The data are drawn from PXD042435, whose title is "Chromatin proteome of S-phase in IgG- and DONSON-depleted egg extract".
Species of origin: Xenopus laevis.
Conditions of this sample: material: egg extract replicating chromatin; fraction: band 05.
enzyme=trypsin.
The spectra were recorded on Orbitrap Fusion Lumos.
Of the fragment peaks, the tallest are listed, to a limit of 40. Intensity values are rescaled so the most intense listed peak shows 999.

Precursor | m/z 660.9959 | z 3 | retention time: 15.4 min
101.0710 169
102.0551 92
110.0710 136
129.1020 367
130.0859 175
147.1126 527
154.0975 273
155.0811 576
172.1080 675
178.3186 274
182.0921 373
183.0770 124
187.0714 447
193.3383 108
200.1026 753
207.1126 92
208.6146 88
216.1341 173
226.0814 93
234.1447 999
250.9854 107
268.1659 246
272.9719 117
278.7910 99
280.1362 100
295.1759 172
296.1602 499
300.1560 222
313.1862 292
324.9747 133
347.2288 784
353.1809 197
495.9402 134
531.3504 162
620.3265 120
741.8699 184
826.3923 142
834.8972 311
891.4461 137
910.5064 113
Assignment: QALGENESNQHNQAILSK (firm, 99%)
Calculated monoisotopic mass: 1979.9661 Da
Mass error: -0.1 ppm
Intensity explained: 77%
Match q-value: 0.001
Source protein: Nuclear pore complex protein Nup160 (XELAEV_18021930mg, A0A974HN51)
Organism: Xenopus laevis
Neutral mass: 1979.966 Da
Order not fixed by the main ion series: Q1-A2, G4-E5, N6-E7, S8-Q10, H11-Q13, A14-I15
Explained peaks: a1 (101.07), imm. E (102.06), imm. H (110.07), y1-H2O (129.10), y1-NH3 (130.09), y1 (147.11), a2 (172.11), b2-H2O (182.09), b2-NH3 (183.08), int(GE) (187.07), b2 (200.10), y2-H2O (216.13), y2 (234.14), b3-H2O (295.18), b3-NH3 (296.16), int(LGE) (300.16), b3 (313.19), y3 (347.23), b4-NH3 (353.18), y5 (531.35), y11++ (620.33), y13++ (741.87), y15-NH3++ (826.39), y15++ (834.90), y16++ (891.45), y8 (910.51)